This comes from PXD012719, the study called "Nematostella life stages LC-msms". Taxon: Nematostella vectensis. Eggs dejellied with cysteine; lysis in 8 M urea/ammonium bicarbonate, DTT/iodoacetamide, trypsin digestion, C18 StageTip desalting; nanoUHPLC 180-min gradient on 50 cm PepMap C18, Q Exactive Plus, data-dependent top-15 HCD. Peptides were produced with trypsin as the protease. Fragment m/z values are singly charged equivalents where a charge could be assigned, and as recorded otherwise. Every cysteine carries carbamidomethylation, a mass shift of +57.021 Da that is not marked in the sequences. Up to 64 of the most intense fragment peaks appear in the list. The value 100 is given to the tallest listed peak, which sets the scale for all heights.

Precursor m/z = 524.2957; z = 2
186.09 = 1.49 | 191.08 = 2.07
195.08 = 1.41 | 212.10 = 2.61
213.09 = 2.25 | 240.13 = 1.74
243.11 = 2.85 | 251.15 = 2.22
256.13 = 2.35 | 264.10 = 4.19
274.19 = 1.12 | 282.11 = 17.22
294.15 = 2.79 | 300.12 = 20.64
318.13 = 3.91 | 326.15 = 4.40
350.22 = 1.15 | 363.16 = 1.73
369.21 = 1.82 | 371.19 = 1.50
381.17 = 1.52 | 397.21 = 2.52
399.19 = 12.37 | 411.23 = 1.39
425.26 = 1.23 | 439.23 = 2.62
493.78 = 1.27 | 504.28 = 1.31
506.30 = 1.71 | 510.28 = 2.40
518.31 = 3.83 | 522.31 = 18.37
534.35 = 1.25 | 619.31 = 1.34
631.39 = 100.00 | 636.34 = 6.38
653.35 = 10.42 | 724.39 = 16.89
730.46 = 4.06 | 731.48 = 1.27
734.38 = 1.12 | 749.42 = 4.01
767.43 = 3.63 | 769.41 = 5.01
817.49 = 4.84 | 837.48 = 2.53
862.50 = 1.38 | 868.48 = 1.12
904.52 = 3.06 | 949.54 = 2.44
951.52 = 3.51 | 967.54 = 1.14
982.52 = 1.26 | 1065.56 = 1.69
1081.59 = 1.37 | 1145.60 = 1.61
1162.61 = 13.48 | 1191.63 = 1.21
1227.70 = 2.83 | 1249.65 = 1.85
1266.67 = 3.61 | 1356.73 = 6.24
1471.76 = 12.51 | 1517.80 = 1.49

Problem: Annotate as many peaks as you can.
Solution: b2-H2O (213.09); y2 (274.19); b3-H2O (300.12); b3 (318.13); int. SSVP (371.19); b4-H2O (399.19); y5 (631.39); y6 (730.46); y7 (817.49); y8 (904.52)

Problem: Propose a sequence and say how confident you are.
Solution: (ac)-TSSVPFIVR - 99%

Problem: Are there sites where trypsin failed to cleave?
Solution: No missed cleavages.

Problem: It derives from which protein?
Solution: 3'(2'),5'-bisphosphate nucleotidase 1 (NEMVEDRAFT_v1g210710, A7SDS6), residues 2 to 10.

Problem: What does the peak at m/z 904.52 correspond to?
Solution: The peak at m/z 904.52 is the ion y8, which here means the last 8 residues (SSVPFIVR), charge 1+.